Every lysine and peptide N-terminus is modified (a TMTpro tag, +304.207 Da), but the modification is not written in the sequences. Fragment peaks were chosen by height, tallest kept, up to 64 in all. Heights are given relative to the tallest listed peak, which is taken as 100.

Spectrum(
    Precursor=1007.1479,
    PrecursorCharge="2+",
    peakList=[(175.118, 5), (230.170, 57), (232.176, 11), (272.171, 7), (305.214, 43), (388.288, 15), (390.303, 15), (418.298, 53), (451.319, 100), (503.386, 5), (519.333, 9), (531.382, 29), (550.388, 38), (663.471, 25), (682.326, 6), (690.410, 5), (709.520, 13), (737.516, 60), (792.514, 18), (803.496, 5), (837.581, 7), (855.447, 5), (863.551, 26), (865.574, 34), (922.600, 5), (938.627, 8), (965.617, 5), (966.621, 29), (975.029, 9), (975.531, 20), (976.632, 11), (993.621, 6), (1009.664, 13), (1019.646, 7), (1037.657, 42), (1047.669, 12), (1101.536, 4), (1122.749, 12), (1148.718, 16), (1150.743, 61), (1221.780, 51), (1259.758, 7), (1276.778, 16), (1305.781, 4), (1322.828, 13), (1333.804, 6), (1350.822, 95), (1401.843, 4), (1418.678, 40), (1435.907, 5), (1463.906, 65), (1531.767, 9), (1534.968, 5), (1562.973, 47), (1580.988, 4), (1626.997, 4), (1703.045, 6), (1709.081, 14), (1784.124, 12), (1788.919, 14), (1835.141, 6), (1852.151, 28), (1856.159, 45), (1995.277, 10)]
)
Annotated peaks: y1 = 451.32, y2 = 550.39, y3 = 663.47, y4 = 792.51, y5 = 863.55, y6 = 976.63, y7 = 1047.67, y8 = 1148.72, y9 = 1276.78, b1 = 737.52, b2 = 865.57, b3 = 966.62, b4 = 1037.66, b5 = 1150.74, b6 = 1221.78, b7 = 1350.82, b8 = 1463.91, b9 = 1562.97, y9-NH3 = 1259.76, b4-H2O = 1019.65, b7-NH3 = 1333.80, a1 = 709.52, a2 = 837.58, a3 = 938.63, a4 = 1009.66, a5 = 1122.75, a7 = 1322.83, a8 = 1435.91, whole tag = 305.21
Assignment: KQTALAELVK
Confidence in the match: very strong
Modified residues: only the fixed ones; Theoretical neutral mass: 2012.2815 Da; Precursor error: -0.1 ppm; Bonds covered: 9 of 9; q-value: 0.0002; Species: Mus musculus

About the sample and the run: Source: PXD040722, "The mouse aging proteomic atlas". The sample derives from Mus musculus. Conditions of this sample: strain: C57BL/6J; genotype: wild type; mixed in run: ages 6, 15, 24 and 30 months. The proteins had been digested by trypsin. Spectra from Orbitrap Fusion Lumos.